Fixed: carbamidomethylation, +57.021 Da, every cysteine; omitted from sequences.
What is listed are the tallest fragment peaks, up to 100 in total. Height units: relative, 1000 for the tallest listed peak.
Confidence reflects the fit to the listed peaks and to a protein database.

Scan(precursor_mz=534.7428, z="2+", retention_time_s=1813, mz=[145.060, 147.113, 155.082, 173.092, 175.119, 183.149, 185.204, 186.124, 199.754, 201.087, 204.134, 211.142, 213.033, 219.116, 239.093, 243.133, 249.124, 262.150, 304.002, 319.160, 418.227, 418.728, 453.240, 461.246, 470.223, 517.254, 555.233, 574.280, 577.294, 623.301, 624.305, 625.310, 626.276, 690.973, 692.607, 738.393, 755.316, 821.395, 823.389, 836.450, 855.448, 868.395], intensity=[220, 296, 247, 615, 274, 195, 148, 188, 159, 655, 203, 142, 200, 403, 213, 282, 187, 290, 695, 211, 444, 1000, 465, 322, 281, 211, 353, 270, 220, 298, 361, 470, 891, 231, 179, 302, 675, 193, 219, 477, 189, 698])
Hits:
- AELEACYGR - firm
Formula: C44H69N13O16S; Calculated monoisotopic mass: 1067.4706 Da; Precursor error: +0.4 ppm; Matched intensity: 29%; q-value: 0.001; From protein: Farnesyl pyrophosphate synthase (fdps, Q4V916); Observed mass: 1067.471 Da
Interpreted peaks: 175.119 = y1 +R | 555.233 = y4 +CYG | 626.276 = y5 +A | 755.316 = y6 +E | 868.395 = y7 +L | 201.087 = b2 +AE | 173.092 = a2

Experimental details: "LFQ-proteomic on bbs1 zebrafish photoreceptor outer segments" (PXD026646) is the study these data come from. The origin of the sample is Danio rerio. Proteolysis was carried out with trypsin. Spectra were acquired by HCD fragmentation; the instrument was Q Exactive HF.